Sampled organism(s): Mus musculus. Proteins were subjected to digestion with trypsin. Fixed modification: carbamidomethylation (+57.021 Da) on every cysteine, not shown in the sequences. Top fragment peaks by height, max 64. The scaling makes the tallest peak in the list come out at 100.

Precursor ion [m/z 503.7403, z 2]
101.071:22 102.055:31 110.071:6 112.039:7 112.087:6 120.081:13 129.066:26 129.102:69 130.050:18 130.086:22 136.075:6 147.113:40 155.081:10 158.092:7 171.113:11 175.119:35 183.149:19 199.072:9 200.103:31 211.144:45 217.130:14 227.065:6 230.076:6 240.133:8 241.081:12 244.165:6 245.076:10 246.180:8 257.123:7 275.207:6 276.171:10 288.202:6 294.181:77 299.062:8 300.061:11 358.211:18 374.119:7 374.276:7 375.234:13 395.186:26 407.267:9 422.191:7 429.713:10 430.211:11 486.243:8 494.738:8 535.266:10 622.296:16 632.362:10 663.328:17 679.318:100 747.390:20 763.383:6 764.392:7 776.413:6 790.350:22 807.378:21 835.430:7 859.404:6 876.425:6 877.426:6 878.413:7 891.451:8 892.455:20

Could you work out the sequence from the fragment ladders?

With m/z 503.7403 and charge 2+, the precursor has a neutral mass of 1005.466 Da.

y series from the C-terminal end, starting value H2O + H+ (19.018):
y1 175.119: +156.101 = R
y2 288.202: +113.083 = L/I
y3 375.234: +87.032 = S
y4 535.266: +160.032 = C(+57.02)
y5 622.296: +87.030 = S
y6 679.318: +57.022 = G
y7 807.378: +128.060 = Q
y8 878.413: +71.035 = A
From the last y ion to the intact peptide (MH+): 128.06 = a gap that may be Q, or A + G (this step gives no order)

b-ion ladder, read starting at the N-terminus, from a single proton (1.007):
b 129.066: +128.059 = a gap that may be Q, or A + G (this step gives no order)
b 200.103: +71.037 = A

Combined: {128.059}AQGSCSLR. These steps give only the mass of each gap. Read L as L or I.

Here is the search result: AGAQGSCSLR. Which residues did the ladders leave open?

128.059 Da is AG, whose residues add up to 128.059.
The peptide's calculated mass is 1005.466 Da.

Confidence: secure
Annotation: [(175.119, "y1"), (288.202, "y2"), (375.234, "y3"), (535.266, "y4"), (622.296, "y5"), (679.318, "y6"), (807.378, "y7"), (878.413, "y8"), (129.066, "b2"), (200.103, "b3"), (158.092, "y1-NH3"), (358.211, "y3-NH3"), (790.350, "y7-NH3"), (395.186, "y7-H2O^2"), (101.071, "a2"), (494.738, "precursor-H2O^2"), (257.123, "internal GAQ"), (112.087, "immonium R-NH3")]